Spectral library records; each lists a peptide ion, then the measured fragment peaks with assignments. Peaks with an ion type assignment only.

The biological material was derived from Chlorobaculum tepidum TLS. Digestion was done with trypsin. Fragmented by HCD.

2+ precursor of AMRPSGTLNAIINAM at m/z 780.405
[
185.092 49 PS internal
185.128 46 AI internal
186.087 313 NA internal
221.095 132 y2
228.134 287 LN internal
299.172 130 LNA internal
335.137 46 y3
359.186 142 b3
455.733 65 b9-H2O²⁺
456.223 59 b9-NH3²⁺
464.737 275 b9²⁺
491.741 54 b10-NH3²⁺
500.256 566 b10²⁺
548.284 95 b11-NH3²⁺
556.797 97 b11²⁺
701.341 127 b7
705.880 95 b14²⁺
786.431 55 a8
814.422 153 b8
928.466 301 b9
971.508 304 a10
999.503 999 b10
1084.593 580 a11
1095.569 57 b11-NH3
1112.588 873 b11
1197.676 445 a12
1225.670 296 b12
]
Estimated probability: 99%

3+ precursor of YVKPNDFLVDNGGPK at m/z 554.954
[
235.144 235 a2
244.165 279 y2
263.139 127 b2
358.209 207 y4
455.227 208 y5-NH3
472.251 392 y5
587.279 727 y6
686.347 999 y7
717.355 402 b6
799.432 383 y8
864.426 302 b7
]
Estimated probability: 99%

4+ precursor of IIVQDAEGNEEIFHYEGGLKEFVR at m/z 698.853
[
185.165 89 IV-CO internal
187.071 132 DA internal
199.181 999 a2
201.087 89 AE internal
213.160 45 IV internal
215.139 46 EI-CO internal
216.098 37 QD-CO internal
227.175 700 b2
228.134 245 VQ internal
243.134 59 EI internal
244.093 179 QD internal
273.135 35 HY-CO internal
283.104 64 EGN-H2O internal
285.135 119 FH internal
298.104 91 DAE-H2O internal
301.114 40 EGN internal
301.130 39 HY internal
315.130 67 QDA internal
316.115 70 DAE internal
326.244 78 b3
343.162 175 VQD internal
372.177 68 EEI internal
373.136 45 NEE internal
414.199 46 VQDA internal
421.256 105 y3
430.158 59 EGNE internal
453.264 82 y8²⁺
454.302 37 b4
550.299 133 y4
599.317 141 y10²⁺
667.847 388 y11²⁺
675.334 68 y17³⁺
675.669 102 y17³⁺ 13C
678.394 117 y5
741.381 368 y12²⁺
780.371 53 y20³⁺
797.923 198 y13²⁺
853.440 72 y14-H2O²⁺
862.444 187 y14²⁺
905.520 329 y8
917.959 104 y15-H2O²⁺
926.965 149 y15²⁺
983.986 109 y16²⁺
1003.488 37 y17-H2O²⁺
1003.986 94 y17-NH3²⁺
1012.497 559 y17²⁺
1034.562 357 y9
1068.013 87 y18-H2O²⁺
1077.019 233 y18²⁺
1112.538 242 y19²⁺
1161.545 84 y20-NH3²⁺
1170.050 376 y20²⁺
1197.626 566 y10
1225.570 82 y21-NH3²⁺
1334.686 343 y11
1481.755 237 y12
1594.834 51 y13
]
Estimated probability: 99%

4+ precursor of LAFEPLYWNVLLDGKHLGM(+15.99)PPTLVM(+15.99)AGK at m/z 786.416
[
185.128 789 b2
186.123 241 y2-H2O
204.134 252 y2
275.171 259 y3
332.197 271 b3
348.156 123 AFE internal
358.209 155 y4-CH4SO
374.207 540 PLY internal
400.198 180 WNV internal
422.207 310 y4
443.227 85 b4-H2O
457.278 112 y5-CH4SO
461.239 162 b4
464.193 195 YWN internal
465.258 148 y9²⁺
508.312 77 PPTLV internal
521.274 176 y5
560.287 187 PLYW internal
563.259 86 YWNV internal
634.361 98 y6
674.330 214 PLYWN internal
768.461 124 y8-CH4SO
773.397 224 PLYWNV internal
832.459 165 y8
834.438 118 b7
842.430 114 y16²⁺
842.931 130 y16²⁺ 13C
865.514 489 y9-CH4SO
866.977 181 y17-CH4SO²⁺
894.808 127 y24³⁺
898.974 264 y17²⁺
923.518 198 y18-CH4SO²⁺
929.512 999 y9
955.514 357 y18²⁺
1030.067 180 y20-CH4SO²⁺
1062.068 225 y20²⁺
1069.569 338 y11-CH4SO
1123.107 179 y21-CH4SO²⁺
1133.565 272 y11
1155.109 137 y21²⁺
1155.612 336 y21²⁺ 13C
1182.651 222 y12-CH4SO
1204.639 182 y22-CH4SO²⁺
1236.639 139 y22²⁺
1246.657 95 y12
1319.720 119 y13-CH4SO
1365.706 89 y13-H2O
1383.712 125 y13
1568.830 90 y15
]
Estimated probability: 99%